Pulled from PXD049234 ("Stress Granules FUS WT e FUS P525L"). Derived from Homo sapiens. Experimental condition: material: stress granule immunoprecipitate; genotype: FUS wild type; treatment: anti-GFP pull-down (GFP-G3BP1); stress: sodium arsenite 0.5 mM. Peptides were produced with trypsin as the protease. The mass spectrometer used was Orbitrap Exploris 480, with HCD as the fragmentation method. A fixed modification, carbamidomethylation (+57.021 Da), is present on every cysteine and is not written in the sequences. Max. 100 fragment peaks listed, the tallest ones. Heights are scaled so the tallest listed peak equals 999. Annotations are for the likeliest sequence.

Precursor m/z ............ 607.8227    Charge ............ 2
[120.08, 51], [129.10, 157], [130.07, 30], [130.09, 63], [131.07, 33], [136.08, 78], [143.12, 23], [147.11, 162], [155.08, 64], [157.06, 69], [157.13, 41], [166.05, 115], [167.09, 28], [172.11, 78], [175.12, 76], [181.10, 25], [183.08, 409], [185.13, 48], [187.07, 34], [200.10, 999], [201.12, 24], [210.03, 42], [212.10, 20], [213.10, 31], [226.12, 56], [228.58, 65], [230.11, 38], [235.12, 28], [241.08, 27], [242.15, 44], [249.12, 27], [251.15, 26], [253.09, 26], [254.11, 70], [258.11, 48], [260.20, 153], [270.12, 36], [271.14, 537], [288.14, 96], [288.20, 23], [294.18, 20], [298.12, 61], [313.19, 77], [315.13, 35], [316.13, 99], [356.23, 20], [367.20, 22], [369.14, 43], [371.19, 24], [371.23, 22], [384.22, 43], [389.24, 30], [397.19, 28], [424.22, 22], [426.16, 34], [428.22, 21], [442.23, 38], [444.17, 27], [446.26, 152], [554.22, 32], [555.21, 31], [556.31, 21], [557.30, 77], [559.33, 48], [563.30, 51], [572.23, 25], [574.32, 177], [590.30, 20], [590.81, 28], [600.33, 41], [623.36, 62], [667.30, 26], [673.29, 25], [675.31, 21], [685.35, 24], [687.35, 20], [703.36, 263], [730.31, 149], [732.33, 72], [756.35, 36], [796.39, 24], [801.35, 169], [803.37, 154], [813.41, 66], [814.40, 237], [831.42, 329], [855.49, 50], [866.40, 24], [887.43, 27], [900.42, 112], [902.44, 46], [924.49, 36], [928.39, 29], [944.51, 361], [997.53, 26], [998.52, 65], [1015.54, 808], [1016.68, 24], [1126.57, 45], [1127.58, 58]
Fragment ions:
y1 +K 147.11
y2 +L 260.20
y3 +E 389.24
y4 +G 446.26
y5 +Q 574.32
y6 +E 703.36
y7 +Q 831.42
y8 +L 944.51
y9 +A 1015.54
b2 +AQ 200.10
b3 +A 271.14
b4 +L 384.22
y1-H2O 129.10
y1-NH3 130.09
y3-H2O 371.23
y5-H2O 556.31
y5-NH3 557.30
y6-H2O 685.35
y7-H2O 813.41
y7-NH3 814.40
y9-H2O 997.53
y9-NH3 998.52
y10-NH3 1126.57
y10-H2O++ 563.30
b2-NH3 183.08
b3-NH3 254.11
b4-NH3 367.20
a2 172.11
a4 356.23
int AL-CO 157.13
int AL 185.13
int GE 187.07
int QE-CO 230.11
int LQ 242.15
int QE 258.11
int QAL 313.19
int EQG 315.13
int LQE 371.19
int QGEL 428.22
int ALQE 442.23
int EQGE 444.17
y10-NH3 13C 1127.58
Candidate: AQALQEQGELK [firm]
Mods: none
Molecular formula: C51H87N15O19
Cleavages seen: 9 of 10
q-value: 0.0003
Organism: Homo sapiens
Order taken from the database: A1-Q2